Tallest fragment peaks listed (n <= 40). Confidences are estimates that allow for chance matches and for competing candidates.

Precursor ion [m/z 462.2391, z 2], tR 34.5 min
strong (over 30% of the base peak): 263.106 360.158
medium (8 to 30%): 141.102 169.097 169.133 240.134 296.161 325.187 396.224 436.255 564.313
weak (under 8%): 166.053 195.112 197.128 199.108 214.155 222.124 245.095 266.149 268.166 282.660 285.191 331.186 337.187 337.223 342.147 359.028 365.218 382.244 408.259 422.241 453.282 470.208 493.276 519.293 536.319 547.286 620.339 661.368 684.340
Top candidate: APAPVQPPM[+15.9949]
Reliability: almost certain, 99%
Theoretical neutral mass: 922.4582 Da | Error: +5.8 ppm | Intensity explained: 94% | Backbone bonds with an ion: 7 of 8 | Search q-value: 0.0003 | Precursor neutral mass: 922.464 Da | Residues the ladder does not order: A1-P2
Assignments:
- y1, 166.053
- y2, 263.106
- y3, 360.158
- y6, 684.340
- b2, 169.097
- b3, 240.134
- b4, 337.187
- b5, 436.255
- b6, 564.313
- b7, 661.368
- y2-CH4SO, 199.108
- y2-H2O, 245.095
- y3-CH4SO, 296.161
- y3-H2O, 342.147
- y4-H2O, 470.208
- y6-CH4SO, 620.339
- b3-H2O, 222.124
- b6-NH3, 547.286
- a2, 141.102
- a5, 408.259
- a6, 536.319
- int. PV-CO, 169.133
- int. PP, 195.112
- int. PV, 197.128
- int. PAP, 266.149
- int. APV, 268.166
- int. PVQ, 325.187
- int. PAPV, 365.218
- int. APVQ, 396.224
- int. PVQP, 422.241
- int. PAPVQ, 493.276
- int. PVQPP, 519.293

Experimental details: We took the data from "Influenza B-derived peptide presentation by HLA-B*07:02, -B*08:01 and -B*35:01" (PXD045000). The sample originates from Homo sapiens. Experimental condition: strain: C1R.B*35:01; material: B-lymphoblastoid cells; genotype: transfected with HLA-B*35:01; treatment: uninfected; extract: HLA class I peptides immunopurified with W6/32 antibody; fraction: pool 1. Was there a digestion step? No, the peptides were measured without protease treatment. The instrument in this experiment was Q Exactive.